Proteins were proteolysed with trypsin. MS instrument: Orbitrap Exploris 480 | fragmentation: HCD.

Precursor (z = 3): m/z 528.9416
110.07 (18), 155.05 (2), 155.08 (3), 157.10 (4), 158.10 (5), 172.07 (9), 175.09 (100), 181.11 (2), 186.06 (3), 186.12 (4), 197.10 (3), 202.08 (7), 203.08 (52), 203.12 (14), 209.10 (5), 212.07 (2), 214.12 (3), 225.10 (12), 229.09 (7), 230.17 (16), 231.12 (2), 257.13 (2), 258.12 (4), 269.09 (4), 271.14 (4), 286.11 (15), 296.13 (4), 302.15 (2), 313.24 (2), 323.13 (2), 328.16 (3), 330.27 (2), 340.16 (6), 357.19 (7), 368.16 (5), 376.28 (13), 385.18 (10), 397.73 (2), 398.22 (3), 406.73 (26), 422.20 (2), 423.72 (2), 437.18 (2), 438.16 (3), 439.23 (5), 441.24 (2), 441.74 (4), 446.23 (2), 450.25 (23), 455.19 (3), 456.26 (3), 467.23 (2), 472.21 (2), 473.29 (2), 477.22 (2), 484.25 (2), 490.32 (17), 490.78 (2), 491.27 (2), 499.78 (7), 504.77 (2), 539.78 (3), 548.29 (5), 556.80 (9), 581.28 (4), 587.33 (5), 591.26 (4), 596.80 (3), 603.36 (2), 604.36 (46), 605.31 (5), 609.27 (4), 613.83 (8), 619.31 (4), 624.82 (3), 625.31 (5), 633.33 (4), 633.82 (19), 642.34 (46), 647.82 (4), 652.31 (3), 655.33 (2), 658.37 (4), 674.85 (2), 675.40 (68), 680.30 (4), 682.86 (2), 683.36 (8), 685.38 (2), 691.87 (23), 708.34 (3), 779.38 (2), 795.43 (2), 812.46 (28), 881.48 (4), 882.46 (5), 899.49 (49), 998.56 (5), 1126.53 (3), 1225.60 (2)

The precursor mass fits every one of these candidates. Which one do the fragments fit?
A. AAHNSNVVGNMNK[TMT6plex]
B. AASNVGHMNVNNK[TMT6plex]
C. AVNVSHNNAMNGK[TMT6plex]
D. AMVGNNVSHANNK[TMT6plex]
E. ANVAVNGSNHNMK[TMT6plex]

Candidate D: AMVGNNVSHANNK[TMT6plex]. Matching the b and y ions to the spectrum gives 2 for A, 3 for B, 1 for C, 16 for D and 1 for E.

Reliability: firm, 99%
Identified fragments: 110.07 H immonium, 157.10 internal VG, 172.07 internal GN, 175.09 a2, 181.11 internal HA-CO, 186.12 internal NV-CO, 197.10 internal SH-CO, 203.08 b2, 203.12 internal MV-CO, 209.10 internal HA, 214.12 internal NV, 225.10 internal SH, 229.09 internal NN, 230.17 intact tag, 231.12 internal MV, 271.14 internal VGN, 286.11 internal GNN, 296.13 internal SHA, 302.15 b3, 328.16 internal NNV, 376.28 y1, 385.18 internal VGNN, 398.22 y5-NH3++, 406.73 y5++, 441.24 y6-H2O++, 441.74 y6-NH3++, 450.25 y6++, 473.29 y2-NH3, 490.32 y2, 490.78 y7-H2O++, 491.27 y7-NH3++, 499.78 y7++, 548.29 y8-NH3++, 556.80 y8++, 587.33 y3-NH3, 604.36 y3, 605.31 y9-NH3++, 613.83 y9++, 633.33 y10-H2O++, 633.82 y10-NH3++, 642.34 y10++, 658.37 y4-NH3, 675.40 y4, 682.86 y11-H2O++, 683.36 y11-NH3++, 691.87 y11++, 795.43 y5-NH3, 812.46 y5, 881.48 y6-H2O, 882.46 y6-NH3, 899.49 y6, 998.56 y7